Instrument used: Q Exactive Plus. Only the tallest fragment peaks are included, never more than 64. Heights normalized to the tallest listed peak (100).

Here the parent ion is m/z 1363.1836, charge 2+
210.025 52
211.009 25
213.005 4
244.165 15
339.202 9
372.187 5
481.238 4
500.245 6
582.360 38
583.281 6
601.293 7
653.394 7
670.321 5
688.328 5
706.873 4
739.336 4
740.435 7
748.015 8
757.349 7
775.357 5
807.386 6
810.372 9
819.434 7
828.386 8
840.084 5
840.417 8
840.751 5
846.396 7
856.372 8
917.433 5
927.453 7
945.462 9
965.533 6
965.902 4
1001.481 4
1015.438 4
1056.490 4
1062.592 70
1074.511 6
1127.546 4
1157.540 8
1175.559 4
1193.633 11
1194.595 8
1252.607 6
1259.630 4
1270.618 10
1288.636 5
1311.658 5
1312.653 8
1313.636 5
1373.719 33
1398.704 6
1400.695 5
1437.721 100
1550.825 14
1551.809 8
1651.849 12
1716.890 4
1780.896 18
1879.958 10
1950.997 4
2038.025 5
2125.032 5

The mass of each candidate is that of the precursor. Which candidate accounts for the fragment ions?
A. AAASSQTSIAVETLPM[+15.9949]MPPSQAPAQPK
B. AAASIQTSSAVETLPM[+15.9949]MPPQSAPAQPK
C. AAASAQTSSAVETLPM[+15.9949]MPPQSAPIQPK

Option: C; peptide: AAASAQTSSAVETLPM[+15.9949]MPPQSAPIQPK. Ion matches (b and y): 1 for A, 1 for B and 23 for C.

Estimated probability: 90%
Could also be: AAASAQTSSAVETLPMM[+15.9949]PPQSAPIQPK 10%
Peak assignments under the best match: 244.165 -> y2, 582.360 -> y5, 653.394 -> y6, 740.435 -> y7, 965.533 -> y9, 1062.592 -> y10, 1193.633 -> y11, 1437.721 -> y13, 1651.849 -> y15, 1780.896 -> y16, 1879.958 -> y17, 1950.997 -> y18, 2038.025 -> y19, 372.187 -> b5, 500.245 -> b6, 601.293 -> b7, 688.328 -> b8, 775.357 -> b9, 846.396 -> b10, 945.462 -> b11, 1074.511 -> b12, 1175.559 -> b13, 1288.636 -> b14, 1373.719 -> y13-CH4SO, 1716.890 -> y16-CH4SO, 583.281 -> b7-H2O, 670.321 -> b8-H2O, 757.349 -> b9-H2O, 828.386 -> b10-H2O, 927.453 -> b11-H2O, 1056.490 -> b12-H2O, 1157.540 -> b13-H2O, 1270.618 -> b14-H2O, 339.202 -> internal-PIQ, 481.238 -> internal-PPQSA